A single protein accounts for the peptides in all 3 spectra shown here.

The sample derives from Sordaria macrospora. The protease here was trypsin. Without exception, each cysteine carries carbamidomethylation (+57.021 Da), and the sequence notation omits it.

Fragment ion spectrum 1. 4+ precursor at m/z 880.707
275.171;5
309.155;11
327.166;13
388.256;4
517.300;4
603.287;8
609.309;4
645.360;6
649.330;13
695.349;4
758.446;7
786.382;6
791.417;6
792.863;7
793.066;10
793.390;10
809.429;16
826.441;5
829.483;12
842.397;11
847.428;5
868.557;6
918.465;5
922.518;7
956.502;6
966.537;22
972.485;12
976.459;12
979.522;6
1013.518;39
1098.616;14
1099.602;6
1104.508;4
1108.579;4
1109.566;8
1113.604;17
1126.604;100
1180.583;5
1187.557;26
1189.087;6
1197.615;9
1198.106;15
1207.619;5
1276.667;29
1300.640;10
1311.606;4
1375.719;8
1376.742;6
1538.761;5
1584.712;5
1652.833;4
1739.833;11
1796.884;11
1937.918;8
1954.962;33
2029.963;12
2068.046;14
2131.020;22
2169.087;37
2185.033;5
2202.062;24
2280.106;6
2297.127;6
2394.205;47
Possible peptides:
#1 GFPVAHSIFGIPQTINTSNYVYFHALQELQK (prob. 0.99)
Marked peaks: 275.171: y2, 309.155: internal PQT-H2O, 327.166: internal PQT, 388.256: y3, 517.300: y4, 609.309: b6, 645.360: y5, 758.446: y6, 791.417: b8-H2O, 809.429: b8, 829.483: y7, 956.502: b9, 966.537: y8, 1013.518: b10, 1098.616: a11, 1108.579: b11-H2O, 1113.604: y9, 1126.604: b11, 1189.087: y20-NH3²⁺, 1197.615: y20²⁺, 1276.667: y10, 1375.719: y11, 1652.833: y13, 1937.918: y16-NH3, 1954.962: y16, 2068.046: y17, 2169.087: y18, 2280.106: y19-NH3, 2297.127: y19, 2394.205: y20

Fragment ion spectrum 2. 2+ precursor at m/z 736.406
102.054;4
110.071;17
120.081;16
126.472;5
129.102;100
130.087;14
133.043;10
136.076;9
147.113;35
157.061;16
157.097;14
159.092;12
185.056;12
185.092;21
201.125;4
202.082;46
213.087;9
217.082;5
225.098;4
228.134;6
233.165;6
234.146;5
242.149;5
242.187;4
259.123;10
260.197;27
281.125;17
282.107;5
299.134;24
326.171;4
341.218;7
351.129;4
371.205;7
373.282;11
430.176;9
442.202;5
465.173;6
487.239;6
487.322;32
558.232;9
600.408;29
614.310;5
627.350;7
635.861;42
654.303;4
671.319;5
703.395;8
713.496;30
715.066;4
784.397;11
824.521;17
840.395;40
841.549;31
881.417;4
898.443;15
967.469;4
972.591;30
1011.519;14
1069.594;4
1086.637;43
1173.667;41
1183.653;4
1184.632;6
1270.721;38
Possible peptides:
#1 SNPSNMQLLNILK (prob. 0.90)
Marked peaks: 129.102: y1-H2O, 130.087: y1-NH3, 147.113: y1, 157.097: internal PS-CO, 185.056: b2-NH3, 185.092: internal PS, 202.082: b2, 228.134: internal LN, 242.149: internal QL, 242.187: y2-H2O, 260.197: y2, 281.125: b3-H2O, 282.107: b3-NH3, 299.134: b3, 341.218: internal LLN, 373.282: y3, 430.176: internal PSNM, 487.322: y4, 558.232: internal PSNMQ, 600.408: y5, 627.350: y11-NH3²⁺, 635.861: y11²⁺, 671.319: internal PSNMQL, 713.496: y6, 824.521: y7-NH3, 841.549: y7, 967.469: b9-H2O, 972.591: y8, 1069.594: y9-NH3, 1086.637: y9, 1173.667: y10, 1270.721: y11

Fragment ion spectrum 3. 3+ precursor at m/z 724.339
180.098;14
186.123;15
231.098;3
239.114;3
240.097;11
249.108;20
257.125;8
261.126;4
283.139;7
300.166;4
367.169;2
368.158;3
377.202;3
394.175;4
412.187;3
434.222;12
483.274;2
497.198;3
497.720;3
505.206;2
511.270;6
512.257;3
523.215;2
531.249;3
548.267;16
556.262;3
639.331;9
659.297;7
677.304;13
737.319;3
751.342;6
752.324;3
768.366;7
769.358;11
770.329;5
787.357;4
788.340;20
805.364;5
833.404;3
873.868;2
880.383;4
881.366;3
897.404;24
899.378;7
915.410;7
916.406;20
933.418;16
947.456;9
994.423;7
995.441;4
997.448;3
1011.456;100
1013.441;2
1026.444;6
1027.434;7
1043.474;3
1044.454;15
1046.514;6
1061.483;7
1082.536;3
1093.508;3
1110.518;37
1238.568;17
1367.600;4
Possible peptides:
#1 IM(+15.99)LHQEENVQQQENGKTE (prob. 0.99)
Marked peaks: 180.098: y3-H2O²⁺, 186.123: internal GK, 231.098: y2-H2O, 249.108: y2, 257.125: internal QQ, 261.126: b2, 300.166: internal NGK, 377.202: y3, 394.175: y7-H2O²⁺, 434.222: y4, 483.274: a4, 497.720: b8-NH3²⁺, 511.270: b4, 531.249: y9²⁺, 548.267: y5, 639.331: b5, 659.297: y6-H2O, 677.304: y6, 751.342: b6-NH3, 768.366: b6, 787.357: y7-H2O, 788.340: y7-NH3, 805.364: y7, 880.383: b7-NH3, 897.404: b7, 915.410: y8-H2O, 916.406: y8-NH3, 933.418: y8, 947.456: b8-CH4SO, 994.423: b8-NH3, 1011.456: b8, 1043.474: y9-H2O, 1044.454: y9-NH3, 1061.483: y9, 1093.508: b9-NH3, 1110.518: b9, 1238.568: b10

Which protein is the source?
Uncharacterized protein (SMACR_06570, A0A8S8ZS39).

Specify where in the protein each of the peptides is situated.
GFPVAHSIFGIPQTINTSNYVYFHALQELQK (219-249), SNPSNMQLLNILK (367-379), IMLHQEENVQQQENGKTE (439-456).

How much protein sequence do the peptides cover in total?
62 of 456 residues covered (14%).